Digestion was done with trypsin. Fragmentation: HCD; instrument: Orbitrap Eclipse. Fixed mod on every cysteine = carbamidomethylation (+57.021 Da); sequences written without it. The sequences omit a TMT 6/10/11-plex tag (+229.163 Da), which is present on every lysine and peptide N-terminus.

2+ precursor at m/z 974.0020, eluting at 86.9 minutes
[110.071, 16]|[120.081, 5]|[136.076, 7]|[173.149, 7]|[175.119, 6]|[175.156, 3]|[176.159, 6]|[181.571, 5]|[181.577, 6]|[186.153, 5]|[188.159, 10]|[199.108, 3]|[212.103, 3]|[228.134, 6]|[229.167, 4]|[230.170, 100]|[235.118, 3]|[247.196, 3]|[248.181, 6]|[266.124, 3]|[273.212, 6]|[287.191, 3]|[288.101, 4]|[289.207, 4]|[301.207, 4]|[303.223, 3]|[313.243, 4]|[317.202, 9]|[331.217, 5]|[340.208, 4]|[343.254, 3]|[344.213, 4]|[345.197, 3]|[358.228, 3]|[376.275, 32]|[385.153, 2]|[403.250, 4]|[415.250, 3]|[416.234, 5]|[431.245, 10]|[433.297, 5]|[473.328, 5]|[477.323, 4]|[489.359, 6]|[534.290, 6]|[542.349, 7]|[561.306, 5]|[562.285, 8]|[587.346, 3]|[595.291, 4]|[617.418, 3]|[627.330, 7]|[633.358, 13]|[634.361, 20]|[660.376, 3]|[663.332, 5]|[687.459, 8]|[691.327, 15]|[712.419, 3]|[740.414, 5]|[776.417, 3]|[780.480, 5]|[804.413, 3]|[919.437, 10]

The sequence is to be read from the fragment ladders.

With a charge of 2+, the precursor at m/z 974.0020 amounts to 1945.989 Da as a neutral molecule.

y ladder as read from the C-terminus, with water plus a proton (19.018) as the base:
y1 376.275: +357.257 = K(+229.16)
y2 489.359: +113.084 = L/I
y3 617.418: +128.059 = Q
y4 780.480: +163.062 = Y
Final y -> MH+: 1166.52 = a stretch of undetermined residues

b series read N-terminus first; origin at a proton (1.007):
b1 317.202: +316.195 = S with the terminal +229.16
b2 431.245: +114.043 = N
b3 562.285: +131.040 = M
b4 691.327: +129.042 = E
b5 804.413: +113.086 = L/I
b6 919.437: +115.024 = D

Joining the ladders at b 919.437 and y 780.480: 248.09 = a gap (could be M(+15.99) + T, in either order)

Partial sequence: SNMELD[248.09]YQLK. L stands for leucine or isoleucine, which have the same mass.

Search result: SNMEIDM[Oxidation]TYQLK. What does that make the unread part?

248.09: M[Oxidation]T, 248.083 by calculation
Total: 1945.989 Da calculated, 1945.989 Da from the precursor.

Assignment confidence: 99%
Peak labels:
376.275 → y1+
489.359 → y2+
617.418 → y3+
780.480 → y4+
317.202 → b1+
431.245 → b2+
562.285 → b3+
691.327 → b4+
804.413 → b5+
919.437 → b6+
289.207 → a1+
403.250 → a2+
534.290 → a3+
663.332 → a4+
776.417 → a5+
136.076 → Y immonium
230.170 → tag ion